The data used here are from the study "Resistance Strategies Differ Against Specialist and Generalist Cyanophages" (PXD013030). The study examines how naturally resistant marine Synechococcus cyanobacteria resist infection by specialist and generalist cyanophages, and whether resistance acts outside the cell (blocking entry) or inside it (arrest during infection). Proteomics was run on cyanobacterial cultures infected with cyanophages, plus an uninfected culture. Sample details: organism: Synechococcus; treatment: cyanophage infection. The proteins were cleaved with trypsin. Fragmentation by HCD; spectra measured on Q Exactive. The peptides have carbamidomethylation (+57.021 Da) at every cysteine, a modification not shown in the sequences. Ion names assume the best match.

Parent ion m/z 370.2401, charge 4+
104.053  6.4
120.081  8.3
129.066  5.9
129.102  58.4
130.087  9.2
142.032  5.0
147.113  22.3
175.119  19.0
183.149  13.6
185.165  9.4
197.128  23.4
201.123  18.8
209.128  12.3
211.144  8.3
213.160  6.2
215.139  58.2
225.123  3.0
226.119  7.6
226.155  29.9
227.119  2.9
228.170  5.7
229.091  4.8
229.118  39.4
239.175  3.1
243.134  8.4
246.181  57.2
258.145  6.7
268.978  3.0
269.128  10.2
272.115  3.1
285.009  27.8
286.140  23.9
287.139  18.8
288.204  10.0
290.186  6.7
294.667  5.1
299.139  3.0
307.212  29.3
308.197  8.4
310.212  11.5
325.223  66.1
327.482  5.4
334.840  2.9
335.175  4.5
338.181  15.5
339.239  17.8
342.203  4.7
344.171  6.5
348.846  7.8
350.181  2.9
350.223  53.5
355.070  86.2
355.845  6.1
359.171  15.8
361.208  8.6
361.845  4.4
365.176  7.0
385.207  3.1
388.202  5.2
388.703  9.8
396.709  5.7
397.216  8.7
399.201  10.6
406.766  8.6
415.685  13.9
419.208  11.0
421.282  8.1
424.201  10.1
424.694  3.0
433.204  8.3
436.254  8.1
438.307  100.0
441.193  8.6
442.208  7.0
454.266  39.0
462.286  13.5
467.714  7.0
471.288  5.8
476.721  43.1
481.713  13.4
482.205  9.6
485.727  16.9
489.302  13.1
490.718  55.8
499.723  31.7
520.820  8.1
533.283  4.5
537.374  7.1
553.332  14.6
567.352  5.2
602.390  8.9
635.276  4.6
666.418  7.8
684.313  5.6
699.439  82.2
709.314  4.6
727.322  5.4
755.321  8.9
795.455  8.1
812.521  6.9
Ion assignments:
147.113 → y1
246.181 → y2
361.208 → y3
489.302 → y4
602.390 → y5
699.439 → y6
350.223 → y6++
812.521 → y7
406.766 → y7++
471.288 → y8++
520.820 → y9++
226.155 → b2
325.223 → b3
438.307 → b4
537.374 → b5
666.418 → b6
129.102 → y1-H2O
130.087 → y1-NH3
228.170 → y2-H2O
462.286 → y8-H2O++
209.128 → b2-NH3
307.212 → b3-H2O
308.197 → b3-NH3
421.282 → b4-NH3
211.144 → b4-NH3++
310.212 → int PVL
339.239 → int PLK
342.203 → int LVE
454.266 → int PLKD
553.332 → int PLKDV
Candidate peptides:
1. KPVLVEIPLKDVK (firm)
Mods: none
Calculated monoisotopic mass: 1476.9280 Da
Precursor error: +2.3 ppm
Share of listed intensity explained: 46%
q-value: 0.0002
Measured neutral mass: 1476.931 Da